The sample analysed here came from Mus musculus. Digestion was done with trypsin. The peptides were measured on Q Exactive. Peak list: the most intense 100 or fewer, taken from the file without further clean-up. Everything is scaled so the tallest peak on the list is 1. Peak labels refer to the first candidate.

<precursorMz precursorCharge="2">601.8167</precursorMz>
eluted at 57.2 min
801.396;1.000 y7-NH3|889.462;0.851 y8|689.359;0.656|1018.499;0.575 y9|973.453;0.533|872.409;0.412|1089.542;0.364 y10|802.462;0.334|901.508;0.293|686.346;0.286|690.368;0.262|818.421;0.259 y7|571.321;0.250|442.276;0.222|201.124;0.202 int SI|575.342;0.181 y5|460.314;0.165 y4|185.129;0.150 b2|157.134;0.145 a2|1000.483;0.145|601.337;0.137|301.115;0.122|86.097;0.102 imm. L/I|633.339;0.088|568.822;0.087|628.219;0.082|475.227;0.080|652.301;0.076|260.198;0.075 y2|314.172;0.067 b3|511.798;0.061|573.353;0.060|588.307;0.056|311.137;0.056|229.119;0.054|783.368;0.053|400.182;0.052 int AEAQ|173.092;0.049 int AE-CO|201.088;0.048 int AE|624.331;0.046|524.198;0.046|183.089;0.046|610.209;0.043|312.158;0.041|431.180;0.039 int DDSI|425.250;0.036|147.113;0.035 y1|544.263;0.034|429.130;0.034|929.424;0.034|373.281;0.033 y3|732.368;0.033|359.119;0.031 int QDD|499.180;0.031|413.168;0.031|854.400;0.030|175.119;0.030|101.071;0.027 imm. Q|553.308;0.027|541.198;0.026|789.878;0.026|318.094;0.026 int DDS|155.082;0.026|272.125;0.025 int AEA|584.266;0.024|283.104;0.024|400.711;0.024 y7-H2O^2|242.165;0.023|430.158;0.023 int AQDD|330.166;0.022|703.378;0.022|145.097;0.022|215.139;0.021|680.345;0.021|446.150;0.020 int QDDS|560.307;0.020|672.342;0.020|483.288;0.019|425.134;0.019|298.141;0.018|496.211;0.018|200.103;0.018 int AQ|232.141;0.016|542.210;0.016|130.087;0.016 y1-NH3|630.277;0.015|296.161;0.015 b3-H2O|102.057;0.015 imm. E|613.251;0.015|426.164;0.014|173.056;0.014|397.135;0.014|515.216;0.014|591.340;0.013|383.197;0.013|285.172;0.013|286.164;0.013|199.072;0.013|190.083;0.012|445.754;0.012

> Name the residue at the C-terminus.
Lysine (K).

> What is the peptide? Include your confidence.
#1 LAEAQDDSILK, 0.99